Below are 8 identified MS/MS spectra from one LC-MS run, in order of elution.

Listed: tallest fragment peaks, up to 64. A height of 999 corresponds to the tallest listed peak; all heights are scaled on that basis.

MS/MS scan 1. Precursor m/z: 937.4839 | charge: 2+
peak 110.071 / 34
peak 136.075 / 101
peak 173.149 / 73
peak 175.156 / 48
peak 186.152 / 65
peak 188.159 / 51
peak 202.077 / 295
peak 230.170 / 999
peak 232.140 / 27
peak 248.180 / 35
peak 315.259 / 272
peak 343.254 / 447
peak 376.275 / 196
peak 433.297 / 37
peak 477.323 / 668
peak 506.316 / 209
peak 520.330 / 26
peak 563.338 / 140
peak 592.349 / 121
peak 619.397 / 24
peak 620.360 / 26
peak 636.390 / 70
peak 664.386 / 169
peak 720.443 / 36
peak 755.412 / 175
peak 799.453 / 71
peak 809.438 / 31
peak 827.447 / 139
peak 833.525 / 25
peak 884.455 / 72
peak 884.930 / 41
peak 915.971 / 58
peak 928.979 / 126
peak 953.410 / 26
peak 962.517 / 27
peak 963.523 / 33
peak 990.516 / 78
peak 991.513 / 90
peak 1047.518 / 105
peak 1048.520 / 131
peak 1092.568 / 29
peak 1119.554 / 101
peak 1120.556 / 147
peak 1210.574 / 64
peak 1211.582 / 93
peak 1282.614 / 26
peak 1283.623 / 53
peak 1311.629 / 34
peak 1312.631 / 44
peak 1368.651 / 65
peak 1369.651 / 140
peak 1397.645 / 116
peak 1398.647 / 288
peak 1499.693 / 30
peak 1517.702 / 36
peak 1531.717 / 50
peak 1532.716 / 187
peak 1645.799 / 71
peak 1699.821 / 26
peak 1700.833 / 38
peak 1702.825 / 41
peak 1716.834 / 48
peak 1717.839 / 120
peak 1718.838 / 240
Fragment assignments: y1 +K(+229.16) 376.275; y2 +T 477.323; y3 +D 592.349; y4 +Y 755.412; y5 +E 884.455; y6 +Y 1047.518; y7 +Y 1210.574; y8 +T 1311.629; y9 +G 1368.651; y10 +Y 1531.717; b1 +(+229.16)-L 343.254; b2 +Y 506.316; b3 +G 563.338; b4 +T 664.386; b5 +Y 827.447; b6 +Y 990.516; b7 +E 1119.554; b8 +Y 1282.614; b9 +D 1397.645; b5-H2O 809.438; a1 315.259; a4 636.390; a5 799.453; a6 962.517; a9 1369.651; precursor-NH3²⁺ 928.979; Y immonium 136.075; tag ion 230.170; b6 13C 991.513; y6 13C 1048.520; y7 13C 1211.582; y8 13C 1312.631
ID: (+229.16)-LYGTYYEYDTK(+229.16) - 99%
Calculated mass: 1872.9551 Da
Share of listed intensity explained: 69%
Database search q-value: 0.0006
Order not shown by the fragments: none

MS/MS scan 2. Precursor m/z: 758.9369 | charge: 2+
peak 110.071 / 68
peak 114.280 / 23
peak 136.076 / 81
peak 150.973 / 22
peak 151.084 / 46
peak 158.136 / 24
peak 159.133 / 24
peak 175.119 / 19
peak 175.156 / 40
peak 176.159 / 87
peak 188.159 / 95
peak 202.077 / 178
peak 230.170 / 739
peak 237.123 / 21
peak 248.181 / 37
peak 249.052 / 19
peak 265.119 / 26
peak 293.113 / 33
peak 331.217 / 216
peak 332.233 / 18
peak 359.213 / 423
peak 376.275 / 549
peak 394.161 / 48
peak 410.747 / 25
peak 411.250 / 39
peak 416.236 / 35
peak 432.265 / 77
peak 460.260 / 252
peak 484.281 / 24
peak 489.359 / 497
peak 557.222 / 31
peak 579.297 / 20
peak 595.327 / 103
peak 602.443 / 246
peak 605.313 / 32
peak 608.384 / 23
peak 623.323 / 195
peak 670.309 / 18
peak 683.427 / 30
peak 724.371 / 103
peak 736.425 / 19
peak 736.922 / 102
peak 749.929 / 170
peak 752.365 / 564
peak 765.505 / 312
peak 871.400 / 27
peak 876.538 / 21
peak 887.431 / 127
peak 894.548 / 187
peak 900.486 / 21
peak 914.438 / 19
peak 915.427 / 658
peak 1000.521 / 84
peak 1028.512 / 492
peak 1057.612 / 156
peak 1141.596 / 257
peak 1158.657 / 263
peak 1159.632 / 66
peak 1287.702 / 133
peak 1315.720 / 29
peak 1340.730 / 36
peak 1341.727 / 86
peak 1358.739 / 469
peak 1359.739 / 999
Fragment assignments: y1 +K(+229.16) 376.275; y2 +L 489.359; y3 +I 602.443; y4 +Y 765.505; y5 +E 894.548; y6 +Y 1057.612; y7 +T 1158.657; b1 +(+229.16)-E 359.213; b2 +T 460.260; b3 +Y 623.323; b4 +E 752.365; b5 +Y 915.427; b6 +I 1028.512; b7 +L 1141.596; y5-H2O 876.538; b3-H2O 605.313; a1 331.217; a2 432.265; a3 595.327; a4 724.371; a5 887.431; a6 1000.521; precursor-H2O²⁺ 749.929; internal-TY-CO 237.123; internal-TY 265.119; internal-YE 293.113; internal-TYE 394.161; internal-TYEY 557.222; Y immonium 136.076; tag ion 230.170
ID: (+229.16)-ETYEYILK(+229.16) - 99%
Calculated mass: 1515.8590 Da
Share of listed intensity explained: 70%
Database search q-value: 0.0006
Order not shown by the fragments: none

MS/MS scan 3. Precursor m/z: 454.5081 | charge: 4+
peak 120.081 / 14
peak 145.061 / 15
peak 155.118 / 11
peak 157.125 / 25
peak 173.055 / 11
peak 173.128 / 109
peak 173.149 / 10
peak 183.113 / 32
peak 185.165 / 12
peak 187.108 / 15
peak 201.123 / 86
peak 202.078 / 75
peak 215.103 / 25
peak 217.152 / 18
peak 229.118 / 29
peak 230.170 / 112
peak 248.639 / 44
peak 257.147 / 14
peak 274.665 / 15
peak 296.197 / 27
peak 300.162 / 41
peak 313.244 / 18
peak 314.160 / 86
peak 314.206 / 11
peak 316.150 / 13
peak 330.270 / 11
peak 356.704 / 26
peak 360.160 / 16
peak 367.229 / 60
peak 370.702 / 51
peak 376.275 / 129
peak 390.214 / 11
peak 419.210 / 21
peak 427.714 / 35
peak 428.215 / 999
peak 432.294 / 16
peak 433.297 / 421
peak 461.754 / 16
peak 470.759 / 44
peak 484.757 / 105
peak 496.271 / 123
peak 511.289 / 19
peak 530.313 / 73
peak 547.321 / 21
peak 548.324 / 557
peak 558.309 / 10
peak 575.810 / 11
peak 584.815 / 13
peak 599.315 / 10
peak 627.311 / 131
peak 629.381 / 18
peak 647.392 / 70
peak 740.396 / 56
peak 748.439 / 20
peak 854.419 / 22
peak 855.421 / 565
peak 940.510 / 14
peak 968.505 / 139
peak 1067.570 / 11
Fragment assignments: y1 +K(+229.16) 376.275; y2 +G 433.297; y2²⁺ 217.152; y3 +D 548.324; y3²⁺ 274.665; y4 +V 647.392; y5 +T 748.439; b1 +(+229.16)-H 367.229; b2 +E 496.271; b2²⁺ 248.639; b3 +M 627.311; b3²⁺ 314.160; b4 +L 740.396; b4²⁺ 370.702; b5 +D 855.421; b5²⁺ 428.215; b6 +L 968.505; b6²⁺ 484.757; b7 +V 1067.570; b8²⁺ +T 584.815; y3-H2O 530.313; y4-H2O 629.381; b5-H2O²⁺ 419.210; b8-H2O²⁺ 575.810; a3 599.315; a6 940.510; internal-DG-CO 145.061; internal-DG 173.055; internal-VT-CO 173.128; internal-VT-H2O 183.113; internal-VD-CO 187.108; internal-VT 201.123; internal-VD 215.103; internal-LD 229.118; internal-LVT-H2O 296.197; internal-LVT 314.206; internal-TVD 316.150; internal-MLD 360.160; tag ion 230.170
ID: (+229.16)-HEMLDLVTVDGK(+229.16) - 99%
Calculated mass: 1814.0014 Da
Share of listed intensity explained: 90%
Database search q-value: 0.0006
Order not shown by the fragments: none

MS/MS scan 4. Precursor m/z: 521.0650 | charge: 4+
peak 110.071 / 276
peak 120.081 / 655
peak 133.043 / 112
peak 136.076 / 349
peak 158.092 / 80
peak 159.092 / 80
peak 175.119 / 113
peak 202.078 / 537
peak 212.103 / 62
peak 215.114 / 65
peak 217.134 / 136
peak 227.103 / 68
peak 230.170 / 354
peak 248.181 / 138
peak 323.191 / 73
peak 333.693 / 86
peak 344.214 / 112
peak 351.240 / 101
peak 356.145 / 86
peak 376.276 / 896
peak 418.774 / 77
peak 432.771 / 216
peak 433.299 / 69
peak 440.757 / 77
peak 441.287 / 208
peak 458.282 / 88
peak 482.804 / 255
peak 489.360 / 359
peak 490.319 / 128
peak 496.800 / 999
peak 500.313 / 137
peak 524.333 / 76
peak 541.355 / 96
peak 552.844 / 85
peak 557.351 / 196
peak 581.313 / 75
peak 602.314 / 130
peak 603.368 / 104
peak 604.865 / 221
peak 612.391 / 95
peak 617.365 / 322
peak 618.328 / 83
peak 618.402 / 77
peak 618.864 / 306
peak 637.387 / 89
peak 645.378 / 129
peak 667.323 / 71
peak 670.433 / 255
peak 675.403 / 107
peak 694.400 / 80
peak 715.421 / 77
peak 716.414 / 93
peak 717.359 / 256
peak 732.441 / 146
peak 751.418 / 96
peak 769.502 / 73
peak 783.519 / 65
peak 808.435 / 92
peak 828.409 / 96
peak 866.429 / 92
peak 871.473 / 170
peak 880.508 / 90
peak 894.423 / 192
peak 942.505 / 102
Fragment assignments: y1 +K(+229.16) 376.276; y2 +L 489.360; y3 +E 618.402; y4 +N 732.441; b2²⁺ +(+229.16)-K(+229.16)N 351.240; b3²⁺ +Y 432.771; b4²⁺ +Q 496.800; b6²⁺ +PF 618.864; b7²⁺ +L 675.403; y4-NH3 715.421; F immonium 120.081; Y immonium 136.076; tag ion 230.170
ID: (+229.16)-K(+229.16)NYQPFLNELK(+229.16) - 98%
Calculated mass: 2080.2289 Da
Share of listed intensity explained: 41%
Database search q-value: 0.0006
Order not shown by the fragments: K1-N2, P5-F6

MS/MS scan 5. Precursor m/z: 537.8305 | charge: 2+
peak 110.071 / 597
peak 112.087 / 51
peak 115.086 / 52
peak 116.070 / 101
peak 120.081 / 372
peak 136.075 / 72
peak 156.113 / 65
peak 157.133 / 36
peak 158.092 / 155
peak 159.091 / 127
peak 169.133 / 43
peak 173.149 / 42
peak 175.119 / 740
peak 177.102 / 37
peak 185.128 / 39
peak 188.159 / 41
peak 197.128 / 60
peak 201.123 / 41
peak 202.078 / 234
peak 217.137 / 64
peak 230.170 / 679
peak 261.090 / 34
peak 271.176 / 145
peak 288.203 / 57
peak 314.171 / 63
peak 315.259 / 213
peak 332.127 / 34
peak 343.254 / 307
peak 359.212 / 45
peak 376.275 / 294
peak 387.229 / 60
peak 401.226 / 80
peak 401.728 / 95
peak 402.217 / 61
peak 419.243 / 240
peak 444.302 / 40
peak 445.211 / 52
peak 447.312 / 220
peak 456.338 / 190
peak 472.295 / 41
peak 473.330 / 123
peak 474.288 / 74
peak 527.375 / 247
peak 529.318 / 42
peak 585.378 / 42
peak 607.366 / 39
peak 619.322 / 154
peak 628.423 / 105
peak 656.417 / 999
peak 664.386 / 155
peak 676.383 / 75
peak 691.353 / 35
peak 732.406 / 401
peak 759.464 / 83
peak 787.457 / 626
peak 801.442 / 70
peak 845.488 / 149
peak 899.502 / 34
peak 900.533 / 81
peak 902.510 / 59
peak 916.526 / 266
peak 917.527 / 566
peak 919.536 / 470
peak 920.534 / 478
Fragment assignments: y1 +R 175.119; y2 +I 288.203; y3 +M 419.243; y5 +AE 619.322; y6 +L 732.406; b1 +(+229.16)-I 343.254; b2 +L 456.338; b3 +A 527.375; b4 +E 656.417; b5 +M 787.457; b6 +I 900.533; y1-NH3 158.092; y2-NH3 271.176; y3-NH3 402.217; a1 315.259; a4 628.423; a5 759.464; precursor-NH3²⁺ 529.318; internal-LA-CO 157.133; internal-LA 185.128; internal-EM 261.090; internal-LAE 314.171; internal-AEM 332.127; internal-LAEM 445.211; R-NH3 immonium 112.087; tag ion 230.170
ID: (+229.16)-ILAEMIR - 99%
Calculated mass: 1073.6470 Da
Share of listed intensity explained: 52%
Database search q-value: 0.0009
Order not shown by the fragments: none

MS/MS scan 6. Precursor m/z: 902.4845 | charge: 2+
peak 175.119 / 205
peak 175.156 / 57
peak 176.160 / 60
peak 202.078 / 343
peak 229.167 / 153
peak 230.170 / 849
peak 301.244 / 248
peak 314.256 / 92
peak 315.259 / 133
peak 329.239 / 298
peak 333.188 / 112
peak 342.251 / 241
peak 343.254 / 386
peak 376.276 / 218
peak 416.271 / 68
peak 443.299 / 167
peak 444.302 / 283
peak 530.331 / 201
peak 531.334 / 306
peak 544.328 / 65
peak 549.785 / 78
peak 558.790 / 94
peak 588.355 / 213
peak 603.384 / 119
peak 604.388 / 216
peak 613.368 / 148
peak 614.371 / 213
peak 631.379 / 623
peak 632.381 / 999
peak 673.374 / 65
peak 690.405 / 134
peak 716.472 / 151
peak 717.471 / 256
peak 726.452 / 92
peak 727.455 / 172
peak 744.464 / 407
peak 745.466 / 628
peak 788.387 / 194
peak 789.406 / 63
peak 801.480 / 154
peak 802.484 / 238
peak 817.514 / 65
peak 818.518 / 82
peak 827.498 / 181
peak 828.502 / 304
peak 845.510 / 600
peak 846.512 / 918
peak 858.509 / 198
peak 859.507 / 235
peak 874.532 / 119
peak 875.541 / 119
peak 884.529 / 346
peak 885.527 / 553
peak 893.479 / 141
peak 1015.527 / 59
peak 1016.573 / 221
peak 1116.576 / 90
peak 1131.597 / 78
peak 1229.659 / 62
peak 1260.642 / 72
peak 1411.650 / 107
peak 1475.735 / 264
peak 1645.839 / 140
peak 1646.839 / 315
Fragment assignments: y1 +R 175.119; y3 +SA 333.188; y9 1016.573; y10 +D 1131.597; y11 +E 1260.642; y13 +SQ 1475.735; b1 +(+229.16)-V 329.239; b2 +S 416.271; b3 +Q 544.328; b4 +E 673.374; b7 +DLN 1015.527; b8 +T 1116.576; b9 +I 1229.659; a1 301.244; precursor-H2O²⁺ 893.479; tag ion 230.170
ID: (+229.16)-VSQEDLNTILESAR - 90%
Calculated mass: 1802.9577 Da
Share of listed intensity explained: 19%
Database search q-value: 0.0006
Order not shown by the fragments: L6-N7, L10-E11, S12-A13

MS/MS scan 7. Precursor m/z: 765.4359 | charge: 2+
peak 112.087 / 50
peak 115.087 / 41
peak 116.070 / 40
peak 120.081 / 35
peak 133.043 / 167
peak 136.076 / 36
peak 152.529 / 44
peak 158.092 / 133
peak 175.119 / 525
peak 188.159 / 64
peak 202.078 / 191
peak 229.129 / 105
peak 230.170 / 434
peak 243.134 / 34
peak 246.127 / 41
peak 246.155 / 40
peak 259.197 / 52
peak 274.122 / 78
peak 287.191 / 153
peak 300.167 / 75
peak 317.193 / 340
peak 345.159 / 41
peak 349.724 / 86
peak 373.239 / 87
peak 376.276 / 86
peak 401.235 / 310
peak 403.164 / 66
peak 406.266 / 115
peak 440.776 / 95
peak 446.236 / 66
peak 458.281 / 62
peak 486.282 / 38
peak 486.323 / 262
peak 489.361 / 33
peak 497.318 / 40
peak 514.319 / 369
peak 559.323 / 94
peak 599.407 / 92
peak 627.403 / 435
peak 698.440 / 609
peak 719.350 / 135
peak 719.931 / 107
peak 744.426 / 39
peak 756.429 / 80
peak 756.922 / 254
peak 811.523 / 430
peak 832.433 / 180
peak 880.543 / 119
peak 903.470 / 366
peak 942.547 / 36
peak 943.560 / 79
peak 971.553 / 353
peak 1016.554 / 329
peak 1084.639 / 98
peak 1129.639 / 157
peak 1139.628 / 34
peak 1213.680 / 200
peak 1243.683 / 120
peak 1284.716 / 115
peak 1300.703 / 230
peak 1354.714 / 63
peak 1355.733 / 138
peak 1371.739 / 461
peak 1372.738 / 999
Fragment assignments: y1 +R 175.119; y2 +A 246.155; y3 +A 317.193; y4 +E 446.236; y5 +I 559.323; y6 +C(+57.02) 719.350; y7 +L 832.433; y8 +A 903.470; y9 +L 1016.554; y10 +L 1129.639; y11 +N 1243.683; b1 +(+229.16)-G 287.191; b2 +N 401.235; b3 +L 514.319; b4 +L 627.403; b5 +A 698.440; b6 +L 811.523; b7 +C(+57.02) 971.553; b8 +I 1084.639; b9 +E 1213.680; b10 +A 1284.716; y1-NH3 158.092; y2-NH3 229.129; y3-NH3 300.167; a1 259.197; a2 373.239; a3 486.323; a4 599.407; a7 943.560; precursor-H2O²⁺ 756.429; precursor-NH3²⁺ 756.922; internal-IE 243.134; internal-LC(+57.02)-CO 246.127; internal-LC(+57.02) 274.122; internal-ALC(+57.02) 345.159; internal-C(+57.02)IE 403.164; R-NH3 immonium 112.087; C(cam) immonium 133.043; tag ion 230.170
ID: (+229.16)-GNLLALC(+57.02)IEAAR - 99%
Calculated mass: 1528.8598 Da
Share of listed intensity explained: 70%
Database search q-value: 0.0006
Order not shown by the fragments: none

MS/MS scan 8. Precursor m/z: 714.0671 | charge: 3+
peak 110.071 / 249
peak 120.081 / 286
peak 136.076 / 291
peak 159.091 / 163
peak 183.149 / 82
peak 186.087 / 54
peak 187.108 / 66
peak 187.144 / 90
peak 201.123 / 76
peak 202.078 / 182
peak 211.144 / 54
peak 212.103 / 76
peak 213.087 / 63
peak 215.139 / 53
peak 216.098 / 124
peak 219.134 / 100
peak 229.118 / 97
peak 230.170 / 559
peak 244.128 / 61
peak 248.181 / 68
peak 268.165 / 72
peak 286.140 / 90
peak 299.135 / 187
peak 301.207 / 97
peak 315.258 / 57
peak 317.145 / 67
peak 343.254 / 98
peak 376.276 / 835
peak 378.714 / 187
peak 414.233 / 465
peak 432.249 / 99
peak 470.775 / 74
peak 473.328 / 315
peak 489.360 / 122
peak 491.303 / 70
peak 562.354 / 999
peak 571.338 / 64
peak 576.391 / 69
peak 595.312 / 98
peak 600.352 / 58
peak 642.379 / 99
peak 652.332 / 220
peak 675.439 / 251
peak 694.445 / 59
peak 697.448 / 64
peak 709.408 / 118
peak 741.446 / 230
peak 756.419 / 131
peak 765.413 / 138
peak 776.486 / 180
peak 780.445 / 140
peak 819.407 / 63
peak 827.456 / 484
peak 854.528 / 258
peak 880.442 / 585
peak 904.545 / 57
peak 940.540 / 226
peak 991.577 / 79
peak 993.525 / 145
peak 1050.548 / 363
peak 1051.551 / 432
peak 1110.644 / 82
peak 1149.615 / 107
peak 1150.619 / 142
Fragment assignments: y1 +K(+229.16) 376.276; y2 +W 562.354; y3 +I 675.439; y4 +T 776.486; y5 +Q 904.545; y6 +S 991.577; b1 +(+229.16)-A 301.207; b2 +M 432.249; b3 +Y 595.312; b4 +G 652.332; b5 +I 765.413; b6 +D 880.442; b7 +L 993.525; b8 +G 1050.548; b9 +V 1149.615; b2-H2O 414.233; internal-VS 187.108; internal-TI-CO 187.144; internal-ID-CO 201.123; internal-TI 215.139; internal-SQ 216.098; internal-ID 229.118; internal-GVS 244.128; internal-GID 286.140; internal-SQT-H2O 299.135; internal-SQT 317.145; Y immonium 136.076; W immonium 159.091; tag ion 230.170; b8 13C 1051.551; b9 13C 1150.619
ID: (+229.16)-AMYGIDLGVSQTIWK(+229.16) - 99%
Calculated mass: 2139.1804 Da
Share of listed intensity explained: 62%
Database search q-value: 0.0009
Order not shown by the fragments: none

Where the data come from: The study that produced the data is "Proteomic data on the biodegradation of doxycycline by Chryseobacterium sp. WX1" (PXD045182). Biological source: Chryseobacterium sp. P567. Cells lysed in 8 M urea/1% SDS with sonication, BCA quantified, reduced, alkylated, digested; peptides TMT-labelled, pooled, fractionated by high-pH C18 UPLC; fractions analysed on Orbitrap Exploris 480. Sample conditions: strain: WX1; material: cells; time: 24 h; medium: doxycycline degradation medium. The enzyme used for digestion was trypsin. Instrument: Orbitrap Exploris 480 (fragmentation by HCD).